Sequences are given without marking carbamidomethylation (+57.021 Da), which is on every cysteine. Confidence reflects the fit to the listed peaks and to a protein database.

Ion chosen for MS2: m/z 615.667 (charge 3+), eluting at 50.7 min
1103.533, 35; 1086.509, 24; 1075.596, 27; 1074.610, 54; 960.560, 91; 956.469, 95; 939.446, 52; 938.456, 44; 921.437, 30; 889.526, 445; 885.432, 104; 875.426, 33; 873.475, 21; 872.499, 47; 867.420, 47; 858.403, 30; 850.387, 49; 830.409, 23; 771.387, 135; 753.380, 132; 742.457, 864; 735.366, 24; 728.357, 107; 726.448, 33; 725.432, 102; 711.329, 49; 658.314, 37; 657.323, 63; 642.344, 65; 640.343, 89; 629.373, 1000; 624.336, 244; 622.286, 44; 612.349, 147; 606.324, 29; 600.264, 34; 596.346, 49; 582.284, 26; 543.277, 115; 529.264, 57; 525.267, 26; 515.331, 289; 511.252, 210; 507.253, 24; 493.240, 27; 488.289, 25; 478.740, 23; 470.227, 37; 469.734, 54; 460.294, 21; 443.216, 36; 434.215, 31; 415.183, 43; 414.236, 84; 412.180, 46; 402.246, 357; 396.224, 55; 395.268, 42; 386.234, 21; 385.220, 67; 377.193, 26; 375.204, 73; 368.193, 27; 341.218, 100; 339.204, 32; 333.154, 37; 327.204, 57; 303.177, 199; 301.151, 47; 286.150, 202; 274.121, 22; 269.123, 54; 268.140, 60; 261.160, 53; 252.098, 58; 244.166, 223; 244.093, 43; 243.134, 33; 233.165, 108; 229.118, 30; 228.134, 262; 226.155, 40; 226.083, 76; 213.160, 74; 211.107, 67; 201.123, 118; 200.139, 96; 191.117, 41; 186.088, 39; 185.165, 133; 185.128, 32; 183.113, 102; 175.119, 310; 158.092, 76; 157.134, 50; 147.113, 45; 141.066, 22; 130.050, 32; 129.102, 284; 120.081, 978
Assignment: EVKGDLENAFLNLVQR
Estimated confidence: 0.99
Alternative assignments: none close
Mods: none | Calculated monoisotopic mass: 1843.9792 Da | Observed mass: 1843.979 Da | Order taken from the database: E1-V2, K3-G4
Ion assignments:
629.37,y5
120.08,Imm-F
742.46,y6
889.53,y7
402.25,y3
175.12,y1
515.33,y4
228.13,int. LN
624.34,b6-18
511.25,b5-18
286.15,y2-17
303.18,y2
612.35,y5-17
771.39,b7
185.17,int. LV-28
753.38,b7-18
201.12,a2
233.17,int. FL-28
885.43,b8
725.43,y6-17
341.22,int. LNL
200.14,int. LN-28
956.47,b9
960.56,y8
414.24,b4
226.08,int. EN-18
158.09,y1-17
213.16,int. LV
375.20,int. FLN
211.11,b2-18
385.22,y3-17
642.34,b6
657.32,b12-17^2+
529.26,b5
327.20,int. NLV
396.22,b4-18
1074.61,y9
469.73,b9-18^2+
261.16,int. FL
939.45,b9-17
301.15,int. KGD
872.50,y7-17
867.42,b8-18
938.46,b9-18
244.09,int. EN
415.18,int. GDLE
186.09,int. NA
333.15,int. NAF
470.23,b9-17^2+
443.22,b8^2+
1103.53,b10
243.13,int. LE
339.20,b3-18
434.22,b8-18^2+
229.12,b2
377.19,b7-18^2+
488.29,int. FLNL
1086.51,b10-17
478.74,b9^2+

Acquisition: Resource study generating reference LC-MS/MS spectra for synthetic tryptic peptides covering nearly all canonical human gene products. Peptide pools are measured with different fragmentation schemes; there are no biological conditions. Recorded for this sample: run type: standard. Precursor fragmentation: HCD. No biological sample was used; the peptides were synthesised.